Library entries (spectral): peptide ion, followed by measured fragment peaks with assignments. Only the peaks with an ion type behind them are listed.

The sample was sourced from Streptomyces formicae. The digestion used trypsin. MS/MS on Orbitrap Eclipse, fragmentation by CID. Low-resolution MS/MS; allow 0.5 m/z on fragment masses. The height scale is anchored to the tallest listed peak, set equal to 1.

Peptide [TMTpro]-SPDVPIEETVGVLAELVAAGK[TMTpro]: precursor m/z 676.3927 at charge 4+
  mz[451.31] = 0.454 y1
  mz[508.37] = 1.000 y2
  mz[509.33] = 0.189 y2 isotope
  mz[579.40] = 0.264 y3
  mz[580.35] = 0.101 y3 isotope
  mz[588.53] = 0.105 y9++
  mz[650.48] = 0.173 y4
  mz[651.36] = 0.091 y4 isotope
  mz[666.54] = 0.204 y11++
  mz[703.41] = 0.690 b4
  mz[704.37] = 0.173 b4 isotope
  mz[714.87] = 0.198 b11++
  mz[764.36] = 0.182 b12++
  mz[820.93] = 0.208 b13++
  mz[913.56] = 0.186 b6
ID confidence: 99%

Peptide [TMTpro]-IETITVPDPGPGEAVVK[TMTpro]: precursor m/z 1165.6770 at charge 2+
  mz[451.31] = 0.123 y1
  mz[547.35] = 0.064 b2
  mz[550.38] = 0.117 y2
  mz[648.43] = 0.120 b3
  mz[720.41] = 0.106 y4
  mz[743.54] = 0.069 b4-H2O
  mz[761.48] = 0.212 b4
  mz[762.40] = 0.119 b4 isotope
  mz[844.54] = 0.147 b5-H2O
  mz[862.50] = 0.236 b5
  mz[943.58] = 0.794 b6-H2O
  mz[961.55] = 0.607 b6
  mz[962.51] = 0.448 b6 isotope
  mz[1003.57] = 0.148 y7
  mz[1139.73] = 0.082 y9-H2O
  mz[1157.67] = 0.090 y9
  mz[1173.57] = 0.117 b8
  mz[1369.71] = 1.000 y11
  mz[1569.78] = 0.067 y13
ID confidence: 99%

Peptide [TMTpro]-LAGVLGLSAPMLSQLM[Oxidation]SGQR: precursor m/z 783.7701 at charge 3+
  mz[447.20] = 0.717 y4
  mz[594.29] = 0.403 y5
  mz[632.32] = 0.676 y11++
  mz[645.43] = 0.476 b4
  mz[707.34] = 0.420 y6
  mz[714.47] = 0.275 b12++
  mz[749.11] = 0.574 b13-H2O++
  mz[758.55] = 0.532 b5
  mz[815.58] = 0.440 b6
  mz[816.56] = 0.218 b6 isotope
  mz[878.99] = 0.650 b15++
  mz[922.45] = 0.538 y8
  mz[923.43] = 0.268 y8 isotope
  mz[928.66] = 0.305 b7
  mz[1015.63] = 0.318 b8
  mz[1016.64] = 0.237 b8 isotope
  mz[1086.71] = 1.000 b9
  mz[1087.72] = 0.781 b9 isotope
  mz[1263.66] = 0.894 y11
ID confidence: 99%